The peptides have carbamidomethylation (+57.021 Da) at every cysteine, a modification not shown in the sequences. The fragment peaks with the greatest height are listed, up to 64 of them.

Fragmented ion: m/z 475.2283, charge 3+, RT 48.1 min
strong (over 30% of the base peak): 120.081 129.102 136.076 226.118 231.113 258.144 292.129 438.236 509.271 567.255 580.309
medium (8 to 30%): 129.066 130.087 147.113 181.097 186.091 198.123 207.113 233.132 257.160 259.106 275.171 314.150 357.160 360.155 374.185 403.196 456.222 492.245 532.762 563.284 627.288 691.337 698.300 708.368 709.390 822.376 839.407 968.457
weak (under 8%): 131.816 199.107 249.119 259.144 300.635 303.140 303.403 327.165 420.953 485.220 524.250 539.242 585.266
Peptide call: [Glu->pyro-Glu]-EFTPQMQAAYQK, more likely than not, 75%
Neutral mass: 1422.663 Da
Interpreted peaks: 120.08: immonium F | 129.10: y_1-H2O | 130.09: y_1-NH3 | 136.08: immonium Y | 147.11: y_1 | 181.10: int TP-H2O | 198.12: int PQ-CO | 199.11: int TP | 226.12: int PQ | 231.11: a_2 | 257.16: y_2-H2O | 258.14: y_2-NH3 | 259.11: b_2 | 275.17: y_2 | 292.13: int YQ | 327.17: int TPQ | 357.16: int PQM | 360.16: b_3 | 438.24: y_3 | 485.22: int PQMQ | 492.25: y_4-NH3 | 509.27: y_4 | 524.25: y_9-NH3++ | 532.76: y_9++ | 563.28: y_5-NH3 | 567.26: b_5-H2O | 580.31: y_5 | 585.27: b_5 | 627.29: int PQMQAA | 691.34: y_6-NH3 | 698.30: b_6-H2O | 708.37: y_6 | 822.38: y_7-NH3 | 839.41: y_7

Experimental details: The sample under study is from Homo sapiens. Recorded for this sample: material: L-PRF conditioned medium; extract: conditioned medium, 3 kDa ultrafiltration. Digestion protease: trypsin. Acquisition details: instrument LTQ Orbitrap Elite, fragmentation HCD.